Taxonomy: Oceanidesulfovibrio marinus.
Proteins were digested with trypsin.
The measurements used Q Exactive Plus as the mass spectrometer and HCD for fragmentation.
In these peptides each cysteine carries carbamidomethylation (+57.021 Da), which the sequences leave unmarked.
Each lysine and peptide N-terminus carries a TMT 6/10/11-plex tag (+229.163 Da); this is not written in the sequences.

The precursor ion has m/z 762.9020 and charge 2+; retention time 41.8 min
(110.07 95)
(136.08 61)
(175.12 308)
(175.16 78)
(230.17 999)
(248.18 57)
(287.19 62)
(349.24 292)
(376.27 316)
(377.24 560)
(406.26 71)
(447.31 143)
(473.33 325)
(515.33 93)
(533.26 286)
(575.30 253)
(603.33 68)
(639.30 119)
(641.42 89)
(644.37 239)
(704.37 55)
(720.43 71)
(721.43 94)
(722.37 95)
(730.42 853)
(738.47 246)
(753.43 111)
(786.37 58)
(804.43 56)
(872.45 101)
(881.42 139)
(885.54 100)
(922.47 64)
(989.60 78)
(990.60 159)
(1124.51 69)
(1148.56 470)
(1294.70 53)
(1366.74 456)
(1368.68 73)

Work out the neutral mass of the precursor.
The value is 1523.789 Da, the product of (m/z − 1.00728) and 2.

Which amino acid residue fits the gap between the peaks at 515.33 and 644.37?
The residue matching the gap of 129.04 is glutamate (E), residue mass 129.04.

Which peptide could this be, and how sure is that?
FPEYDENLLR 0.99

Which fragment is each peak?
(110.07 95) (?)
(136.08 61) (imm. Y)
(175.12 308) (y1)
(175.16 78) (?)
(230.17 999) (tag ion)
(248.18 57) (?)
(287.19 62) (?)
(349.24 292) (a1)
(376.27 316) (?)
(377.24 560) (b1)
(406.26 71) (?)
(447.31 143) (?)
(473.33 325) (?)
(515.33 93) (y4)
(533.26 286) (?)
(575.30 253) (?)
(603.33 68) (b3)
(639.30 119) (?)
(641.42 89) (?)
(644.37 239) (y5)
(704.37 55) (?)
(720.43 71) (?)
(721.43 94) (?)
(722.37 95) (?)
(730.42 853) (?)
(738.47 246) (?)
(753.43 111) (?)
(786.37 58) (?)
(804.43 56) (?)
(872.45 101) (?)
(881.42 139) (b5)
(885.54 100) (?)
(922.47 64) (y7)
(989.60 78) (?)
(990.60 159) (?)
(1124.51 69) (b7)
(1148.56 470) (y9)
(1294.70 53) (?)
(1366.74 456) (?)
(1368.68 73) (?)

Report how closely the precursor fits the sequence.
The m/z should be 762.8984 in theory, so the error is +4.7 ppm.

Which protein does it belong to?
Glycosyltransferase (E8L03_13450, A0ABX6NI97), residues 141 to 150 (shared; other genes: 1).